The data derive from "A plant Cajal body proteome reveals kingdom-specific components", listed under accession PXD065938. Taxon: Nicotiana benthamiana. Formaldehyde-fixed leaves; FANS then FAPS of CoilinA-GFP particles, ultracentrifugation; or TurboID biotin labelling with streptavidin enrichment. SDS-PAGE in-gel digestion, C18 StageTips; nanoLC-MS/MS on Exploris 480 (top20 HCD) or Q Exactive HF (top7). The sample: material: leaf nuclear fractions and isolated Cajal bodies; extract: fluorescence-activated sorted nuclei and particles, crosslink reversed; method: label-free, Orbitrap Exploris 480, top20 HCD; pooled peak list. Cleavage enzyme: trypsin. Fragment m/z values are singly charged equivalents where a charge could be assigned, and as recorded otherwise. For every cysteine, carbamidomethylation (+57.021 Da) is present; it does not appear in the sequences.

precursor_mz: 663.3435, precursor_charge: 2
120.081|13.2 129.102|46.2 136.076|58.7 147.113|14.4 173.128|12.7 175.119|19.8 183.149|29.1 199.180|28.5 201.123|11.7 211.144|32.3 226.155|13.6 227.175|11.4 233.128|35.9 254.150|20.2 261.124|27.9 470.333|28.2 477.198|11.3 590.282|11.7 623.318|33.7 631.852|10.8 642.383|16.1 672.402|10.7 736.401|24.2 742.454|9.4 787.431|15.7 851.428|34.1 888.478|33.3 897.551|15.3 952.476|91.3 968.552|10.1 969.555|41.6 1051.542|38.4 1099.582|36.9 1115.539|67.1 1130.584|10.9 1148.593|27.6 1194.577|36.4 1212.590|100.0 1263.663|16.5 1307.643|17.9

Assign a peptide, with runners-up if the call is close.
LPYTDLSTM[+15.9949]IR [confident]

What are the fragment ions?
  1212.590 y10
  952.476 y8
  1115.539 y9
  136.076 Y immonium
  1051.542 y9-CH4SO
  1194.577 y10-H2O
  233.128 int PY-CO
  851.428 y7
  623.318 y5
  888.478 y8-CH4SO
  211.144 b2
  183.149 a2
  261.124 int PY
  1148.593 y10-CH4SO
  736.401 y6
  175.119 y1
  787.431 y7-CH4SO
  173.128 int LS-CO
  201.123 int LS
  590.282 b5
  477.198 int PYTD
  672.402 y6-CH4SO

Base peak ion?
The peak at m/z 1212.590 is assigned to y10, which represents the last 10 residues (PYTDLSTMIR), charge 1+.

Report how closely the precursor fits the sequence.
Using the theoretical m/z of 663.3421, one obtains an error of +2.1 ppm.

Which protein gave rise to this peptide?
histone acetyltransferase (LOC104234642, A0A1U7X338, Nicotiana sylvestris), residues 348 to 358; it is shared, with other genes numbering 3.